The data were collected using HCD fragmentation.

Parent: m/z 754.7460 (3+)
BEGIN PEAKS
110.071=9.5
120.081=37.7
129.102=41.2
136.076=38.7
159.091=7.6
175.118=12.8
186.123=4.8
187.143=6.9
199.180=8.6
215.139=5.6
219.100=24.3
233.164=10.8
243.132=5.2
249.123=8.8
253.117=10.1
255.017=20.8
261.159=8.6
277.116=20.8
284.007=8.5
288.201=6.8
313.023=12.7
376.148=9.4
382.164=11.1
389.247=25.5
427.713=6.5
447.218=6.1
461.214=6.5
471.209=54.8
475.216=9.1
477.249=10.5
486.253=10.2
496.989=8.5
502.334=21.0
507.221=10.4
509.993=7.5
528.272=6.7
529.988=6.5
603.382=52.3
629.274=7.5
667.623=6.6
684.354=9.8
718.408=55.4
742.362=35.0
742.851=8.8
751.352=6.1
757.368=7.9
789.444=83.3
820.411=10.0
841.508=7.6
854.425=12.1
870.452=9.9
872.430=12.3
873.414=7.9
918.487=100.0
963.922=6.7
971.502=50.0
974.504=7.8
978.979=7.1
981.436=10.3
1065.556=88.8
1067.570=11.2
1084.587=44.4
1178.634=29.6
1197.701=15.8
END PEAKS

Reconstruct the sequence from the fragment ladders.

Precursor at m/z 754.7460 and 3+, hence neutral mass 2261.216 Da.

y ions in order from the C-terminus, measured from water plus a proton (19.018):
y1 175.118: +156.100 = R
y2 288.201: +113.083 = L/I
y3 389.247: +101.046 = T
y4 502.334: +113.087 = L/I
y5 603.382: +101.048 = T
y6 718.408: +115.026 = D
y7 789.444: +71.036 = A
y8 918.487: +129.043 = E
y9 1065.556: +147.069 = F
y10 1178.634: +113.078 = L/I
Remainder from the last y ion to MH+: 1083.59 = residues not identified by this step

b ladder, read from the N-terminal end, beginning with a proton (1.007):
b2 215.139: +214.132 = a mass that would fit L/I + T
b 684.354: +469.215 = residues not identified by this step
b 872.430: +188.076 = a mass that would fit G + M, or S + T
b 971.502: +99.072 = V
b 1084.587: +113.085 = L/I

So far the sequence reads [gap 214.132][gap 469.215][gap 188.076]VLLFEADTLTLR, with masses in place of the unread parts. Leu and Ile weigh the same, so both are written L.

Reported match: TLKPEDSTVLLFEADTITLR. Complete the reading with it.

TL weighs 214.132, for the gap of 214.132.
KPED weighs 469.217, for the gap of 469.215.
ST weighs 188.080, for the gap of 188.076.
The peptide's calculated mass is 2261.215 Da.

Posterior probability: 99%
Peak labels: 120.081: immonium F; 175.118: y1; 186.123: y3-H2O(2+); 187.143: a2; 215.139: b2; 233.164: int LF-CO; 249.123: int FE-CO; 261.159: int LF; 277.116: int FE; 288.201: y2; 389.247: y3; 427.713: b8-H2O(2+); 477.249: b9-H2O(2+); 486.253: b9(2+); 502.334: y4; 603.382: y5; 629.274: int PEDSTV; 684.354: b6; 718.408: y6; 789.444: y7; 854.425: b8-H2O; 872.430: b8; 918.487: y8; 971.502: b9; 1065.556: y9; 1084.587: b10; 1178.634: y10